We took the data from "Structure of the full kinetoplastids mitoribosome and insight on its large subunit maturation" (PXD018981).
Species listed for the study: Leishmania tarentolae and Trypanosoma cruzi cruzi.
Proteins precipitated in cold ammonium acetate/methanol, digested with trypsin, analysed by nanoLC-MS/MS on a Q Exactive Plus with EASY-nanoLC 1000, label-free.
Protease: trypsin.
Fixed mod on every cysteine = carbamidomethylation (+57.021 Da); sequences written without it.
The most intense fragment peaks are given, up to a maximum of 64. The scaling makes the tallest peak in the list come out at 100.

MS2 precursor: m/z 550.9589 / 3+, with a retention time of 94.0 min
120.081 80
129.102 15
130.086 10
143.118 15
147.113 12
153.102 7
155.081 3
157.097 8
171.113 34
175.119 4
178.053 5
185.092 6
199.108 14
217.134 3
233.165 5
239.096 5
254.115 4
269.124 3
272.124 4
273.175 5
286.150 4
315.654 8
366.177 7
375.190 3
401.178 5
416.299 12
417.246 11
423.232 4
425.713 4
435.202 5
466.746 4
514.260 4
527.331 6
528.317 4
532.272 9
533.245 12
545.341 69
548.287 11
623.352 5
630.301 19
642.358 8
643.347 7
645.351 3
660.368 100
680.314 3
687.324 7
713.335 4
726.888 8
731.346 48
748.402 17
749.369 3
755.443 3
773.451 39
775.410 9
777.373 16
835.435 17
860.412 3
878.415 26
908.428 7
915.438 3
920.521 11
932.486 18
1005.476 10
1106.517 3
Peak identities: 120.081 = imm. F, 129.102 = y1-H2O, 130.086 = y1-NH3, 147.113 = y1, 171.113 = a2, 199.108 = b2, 273.175 = y4²⁺, 286.150 = int. ER, 366.177 = b6²⁺, 401.178 = int. DER, 416.299 = y3, 514.260 = int. LDER, 527.331 = y4-H2O, 528.317 = y4-NH3, 533.245 = int. FRND, 545.341 = y4, 630.301 = int. PFRND, 642.358 = y5-H2O, 643.347 = y5-NH3, 660.368 = y5, 713.335 = b6-H2O, 726.888 = y11²⁺, 731.346 = b6, 755.443 = y6-H2O, 773.451 = y6, 775.410 = y12²⁺, 777.373 = int. PFRNDF, 860.412 = b7-H2O, 878.415 = b7, 920.521 = y7
Putative peptide: TPFRNDFLDERLK [confident]
Elemental formula: C74H115N21O22 | Calculated mass: 1649.8526 Da | Precursor mass error: +1.4 ppm | Share of listed intensity explained: 73% | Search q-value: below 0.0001 | Protein match: Uncharacterized protein (LtaPh_1612200, A0A640KCQ4) | Neutral mass: 1649.855 Da | Order not fixed by the main ion series: F3-D6, R11-L12
Likely interfering peptide: GIPSSIIMER (2+), giving 175.119 = y1, 435.202 = y3, 548.287 = y4, 748.402 = y6, 835.435 = y7, 932.486 = y8